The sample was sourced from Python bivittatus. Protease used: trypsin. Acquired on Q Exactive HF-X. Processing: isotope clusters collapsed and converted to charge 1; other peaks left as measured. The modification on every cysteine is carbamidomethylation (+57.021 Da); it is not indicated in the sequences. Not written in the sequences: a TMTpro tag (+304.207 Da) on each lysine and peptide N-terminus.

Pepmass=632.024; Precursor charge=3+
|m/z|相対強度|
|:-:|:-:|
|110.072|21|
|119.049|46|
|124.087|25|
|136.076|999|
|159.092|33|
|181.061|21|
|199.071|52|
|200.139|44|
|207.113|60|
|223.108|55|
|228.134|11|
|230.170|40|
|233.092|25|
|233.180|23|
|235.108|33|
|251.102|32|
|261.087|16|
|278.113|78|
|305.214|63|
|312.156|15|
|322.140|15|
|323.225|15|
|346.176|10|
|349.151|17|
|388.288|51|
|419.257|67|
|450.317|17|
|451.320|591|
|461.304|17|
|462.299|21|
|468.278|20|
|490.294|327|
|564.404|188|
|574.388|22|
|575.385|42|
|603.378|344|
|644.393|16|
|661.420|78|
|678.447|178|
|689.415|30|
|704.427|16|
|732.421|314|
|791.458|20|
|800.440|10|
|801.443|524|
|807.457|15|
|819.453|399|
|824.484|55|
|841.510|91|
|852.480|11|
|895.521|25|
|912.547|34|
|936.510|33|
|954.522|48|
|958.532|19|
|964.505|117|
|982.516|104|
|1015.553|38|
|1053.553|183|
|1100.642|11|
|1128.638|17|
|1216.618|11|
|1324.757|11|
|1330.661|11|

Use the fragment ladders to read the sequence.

The precursor appears at m/z 632.024 with charge 3+; its neutral mass is 1893.050 Da.

y ladder from the C-terminus, baseline water + proton = 19.018:
y1 451.320: +432.302 = K(+304.21)
y2 564.404: +113.084 = L/I
y3 678.447: +114.043 = N
y4 841.510: +163.063 = Y
y5 912.547: +71.037 = A
Last y -> MH+ (whole peptide): 981.51 = a stretch that the mass alone does not identify

b-ion ladder, read starting at the N-terminus, from a single proton (1.007):
b1 419.257: +418.250 = N with the terminal +304.21
b2 490.294: +71.037 = A
b3 603.378: +113.084 = L/I
b4 732.421: +129.043 = E
b5 819.453: +87.032 = S
b6 982.516: +163.063 = Y
b7 1053.553: +71.037 = A
b8 1216.618: +163.065 = Y
b9 1330.661: +114.043 = N
From the end of the b ladder to the whole peptide (MH+, less water): 545.39 = a gap that could be K(+304.21) + L/I

Spectrum assigned to NALESYAYNIK (calc. 1893.049 Da). Caveat: nothing in these steps tells L from I.

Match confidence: 0.99
Fragment ions: 136.076 imm(Y); 200.139 NI-CO internal; 207.113 YA-CO internal; 223.108 SY-CO internal; 228.134 NI internal; 233.092 SY-H2O internal; 235.108 YA internal; 251.102 SY internal; 278.113 YN internal; 305.214 intact tag; 322.140 SYA internal; 349.151 AYN internal; 419.257 b1; 451.320 y1; 462.299 a2; 490.294 b2; 564.404 y2; 575.385 a3; 603.378 b3; 661.420 y3-NH3; 678.447 y3; 704.427 a4; 732.421 b4; 791.458 a5; 801.443 b5-H2O; 819.453 b5; 824.484 y4-NH3; 841.510 y4; 895.521 y5-NH3; 912.547 y5; 954.522 a6; 964.505 b6-H2O; 982.516 b6; 1053.553 b7; 1216.618 b8; 1330.661 b9